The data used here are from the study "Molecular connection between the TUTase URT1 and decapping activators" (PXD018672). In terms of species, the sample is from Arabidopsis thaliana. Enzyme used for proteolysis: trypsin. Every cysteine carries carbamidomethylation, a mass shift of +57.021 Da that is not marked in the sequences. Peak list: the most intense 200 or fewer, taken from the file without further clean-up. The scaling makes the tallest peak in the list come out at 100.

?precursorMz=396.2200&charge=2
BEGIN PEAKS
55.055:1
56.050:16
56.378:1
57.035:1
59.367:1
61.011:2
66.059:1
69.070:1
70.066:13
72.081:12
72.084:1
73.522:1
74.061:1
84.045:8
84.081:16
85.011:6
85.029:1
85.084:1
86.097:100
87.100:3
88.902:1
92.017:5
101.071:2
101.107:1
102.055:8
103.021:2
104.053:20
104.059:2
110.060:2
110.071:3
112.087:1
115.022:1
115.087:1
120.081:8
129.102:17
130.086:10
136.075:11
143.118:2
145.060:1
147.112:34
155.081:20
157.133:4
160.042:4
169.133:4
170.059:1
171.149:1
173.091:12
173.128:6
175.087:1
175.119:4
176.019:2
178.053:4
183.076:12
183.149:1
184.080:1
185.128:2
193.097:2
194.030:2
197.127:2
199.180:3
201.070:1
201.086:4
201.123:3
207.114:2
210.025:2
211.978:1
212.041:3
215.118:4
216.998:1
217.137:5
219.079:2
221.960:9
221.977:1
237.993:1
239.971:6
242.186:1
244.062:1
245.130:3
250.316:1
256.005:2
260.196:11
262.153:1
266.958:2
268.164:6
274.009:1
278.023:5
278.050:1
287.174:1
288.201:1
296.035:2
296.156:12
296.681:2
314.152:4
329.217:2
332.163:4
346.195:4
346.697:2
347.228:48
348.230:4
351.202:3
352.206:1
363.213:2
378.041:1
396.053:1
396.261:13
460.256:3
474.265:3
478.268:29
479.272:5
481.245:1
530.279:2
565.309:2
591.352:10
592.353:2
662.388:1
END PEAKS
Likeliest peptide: EALMSLK
Est. probability: 0.99
Modifications: none
Monoisotopic mass: 790.4259 Da
Intensity explained: 63%
Cleavages seen: 6 of 6
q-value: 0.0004
From protein: Mitochondrial import receptor subunit TOM40-1 (TOM40-1, Q9LHE5)
Protein's organism: Arabidopsis thaliana
Order not shown by the fragments: none
Peak labels:
- 84.045: immonium E-H2O
- 84.081: immonium K-NH3
- 85.084: immonium K-NH3 M+1
- 86.097: immonium L/I
- 87.100: immonium L/I M+1
- 101.107: immonium K
- 102.055: a1
- 104.053: immonium M
- 129.102: y1-H2O
- 130.086: y1-NH3
- 147.112: y1
- 157.133: int. AL-CO
- 173.091: a2
- 173.128: int. SL-CO
- 183.076: b2-H2O
- 184.080: b2-H2O M+1
- 185.128: int. AL
- 201.070: int. MS-H2O
- 201.086: b2
- 201.123: int. SL
- 217.137: int. LM-CO
- 219.079: int. MS
- 242.186: y2-H2O
- 245.130: int. LM
- 260.196: y2
- 287.174: y5-H2O^2+
- 296.156: b3-H2O
- 314.152: int. LMS-H2O
- 329.217: y3-H2O
- 332.163: int. LMS
- 347.228: y3
- 348.230: y3 M+1
- 460.256: y4-H2O
- 478.268: y4
- 479.272: y4 M+1
- 591.352: y5
- 592.353: y5 M+1
- 662.388: y6